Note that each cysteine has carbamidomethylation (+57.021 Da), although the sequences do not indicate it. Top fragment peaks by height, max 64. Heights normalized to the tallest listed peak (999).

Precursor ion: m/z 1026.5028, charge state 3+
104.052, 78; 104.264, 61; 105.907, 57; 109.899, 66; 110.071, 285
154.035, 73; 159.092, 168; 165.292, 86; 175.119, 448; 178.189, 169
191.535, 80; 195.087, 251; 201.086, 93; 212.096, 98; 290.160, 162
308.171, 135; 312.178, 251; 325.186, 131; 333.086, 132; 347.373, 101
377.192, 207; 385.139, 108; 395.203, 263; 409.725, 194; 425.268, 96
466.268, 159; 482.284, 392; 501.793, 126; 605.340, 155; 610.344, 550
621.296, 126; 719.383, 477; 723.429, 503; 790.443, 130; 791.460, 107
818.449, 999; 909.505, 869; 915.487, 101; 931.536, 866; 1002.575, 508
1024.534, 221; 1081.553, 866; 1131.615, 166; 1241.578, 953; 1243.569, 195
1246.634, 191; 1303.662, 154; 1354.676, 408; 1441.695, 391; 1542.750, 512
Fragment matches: 175.119 y1 +R, 312.178 y2 +H, 425.268 y3 +L, 482.284 y4 +G, 610.344 y5 +Q, 723.429 y6 +L, 909.505 y7 +W, 1024.534 y8 +D, 1081.553 y9 +G, 1241.578 y10 +C, 621.296 y10²⁺, 1354.676 y11 +L, 1441.695 y12 +S, 1542.750 y13 +T, 195.087 b2 +HG, 308.171 b3 +L, 395.203 b4 +S, 605.340 b6 +PL, 719.383 b7 +N, 818.449 b8 +V, 409.725 b8²⁺, 931.536 b9 +I, 466.268 b9²⁺, 1002.575 b10 +A, 501.793 b10²⁺, 1131.615 b11 +E, 1246.634 b12 +D, 1303.662 b13 +G, 290.160 b3-H2O, 377.192 b4-H2O, 201.086 internal AE, 325.186 internal PLN, 333.086 internal CGD, 104.052 M immonium, 110.071 H immonium, 159.092 W immonium
Best candidate: HGLSPLNVIAEDGTMTSLCGDWLQGLHR (99%)
Mods: only the fixed ones; Calculated monoisotopic mass: 3076.4859 Da; Error: +0.2 ppm; Explained intensity: 90%

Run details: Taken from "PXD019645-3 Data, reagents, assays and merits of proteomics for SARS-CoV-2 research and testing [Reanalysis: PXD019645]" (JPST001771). Sample conditions: material: cells. Cleaved with trypsin. Spectra were acquired on Orbitrap Fusion Lumos.